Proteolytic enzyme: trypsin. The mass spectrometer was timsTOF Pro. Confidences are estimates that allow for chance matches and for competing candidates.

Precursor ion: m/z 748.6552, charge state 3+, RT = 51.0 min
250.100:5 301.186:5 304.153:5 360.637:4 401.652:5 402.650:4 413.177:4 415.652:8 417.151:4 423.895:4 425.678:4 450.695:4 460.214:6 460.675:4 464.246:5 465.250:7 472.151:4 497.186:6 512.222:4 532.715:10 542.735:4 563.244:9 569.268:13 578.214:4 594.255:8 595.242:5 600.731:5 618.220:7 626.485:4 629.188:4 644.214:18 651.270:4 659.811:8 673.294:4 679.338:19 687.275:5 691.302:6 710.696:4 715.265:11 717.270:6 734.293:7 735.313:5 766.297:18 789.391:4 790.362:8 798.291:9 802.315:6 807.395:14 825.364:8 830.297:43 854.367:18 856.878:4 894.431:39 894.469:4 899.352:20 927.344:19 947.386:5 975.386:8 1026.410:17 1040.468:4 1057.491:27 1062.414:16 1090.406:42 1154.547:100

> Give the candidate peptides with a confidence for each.
- DPHM[+15.9949]M[+15.9949]WPYPYSQSQYPGK - 99%

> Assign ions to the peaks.
y3 = 301.19, b6++ = 415.65, y4 = 464.25, b4 = 497.19, PYSQS internal = 563.24, y10-NH3++ = 569.27, b5 = 644.21, y6 = 679.34, PYSQSQ internal = 691.30, PHM[+15.9949]M[+15.9949]W internal = 715.27, b6-CH4SO = 766.30, y7-H2O = 789.39, y7-NH3 = 790.36, y7 = 807.40, b6 = 830.30, y8 = 894.43, a7 = 899.35, b7 = 927.34, b8-CH4SO = 1026.41, y9-NH3 = 1040.47, y9 = 1057.49, a8 = 1062.41, b8 = 1090.41, y10 = 1154.55

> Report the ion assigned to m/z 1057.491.
The ion y9 gives the peak at m/z 1057.491; it corresponds to the last 9 residues (YSQSQYPGK), charge 1+.

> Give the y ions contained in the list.
y3, y4, y6, y7, y8, y9 and y10.

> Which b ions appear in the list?
b4, b5, b6, b7 and b8.

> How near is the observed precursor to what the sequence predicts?
The mass error is -0.6 ppm, as the calculated m/z is 748.6557.